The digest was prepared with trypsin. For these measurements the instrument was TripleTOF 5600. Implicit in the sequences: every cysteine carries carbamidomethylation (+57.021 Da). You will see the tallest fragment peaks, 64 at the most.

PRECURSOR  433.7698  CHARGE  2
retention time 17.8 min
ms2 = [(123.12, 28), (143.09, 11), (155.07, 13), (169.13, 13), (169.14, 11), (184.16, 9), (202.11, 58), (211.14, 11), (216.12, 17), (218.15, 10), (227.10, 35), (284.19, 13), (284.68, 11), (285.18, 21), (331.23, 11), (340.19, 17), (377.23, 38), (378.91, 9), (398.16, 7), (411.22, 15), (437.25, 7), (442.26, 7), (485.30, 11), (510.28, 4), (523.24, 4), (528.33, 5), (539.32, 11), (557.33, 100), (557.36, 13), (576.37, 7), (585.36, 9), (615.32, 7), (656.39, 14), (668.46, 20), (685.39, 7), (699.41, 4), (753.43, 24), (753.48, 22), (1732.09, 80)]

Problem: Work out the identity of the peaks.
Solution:
218.15: y2+
331.23: y3+
557.33: y5+
656.39: y6+
377.23: y7++
211.14: b2+
442.26: y4-H2O+
340.19: int PEL
411.22: int PELA

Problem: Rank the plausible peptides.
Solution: IPVPELAK
Reliability: high

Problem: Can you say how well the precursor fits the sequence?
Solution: Calculation gives m/z 433.7709, hence an error of -2.6 ppm.

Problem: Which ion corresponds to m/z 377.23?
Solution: The peak at m/z 377.23 comes from y7++, that is, the last 7 residues (PVPELAK), charge 2+.

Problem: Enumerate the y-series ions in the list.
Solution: y2, y3, y5, y6 and y7.

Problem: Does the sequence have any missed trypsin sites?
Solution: None.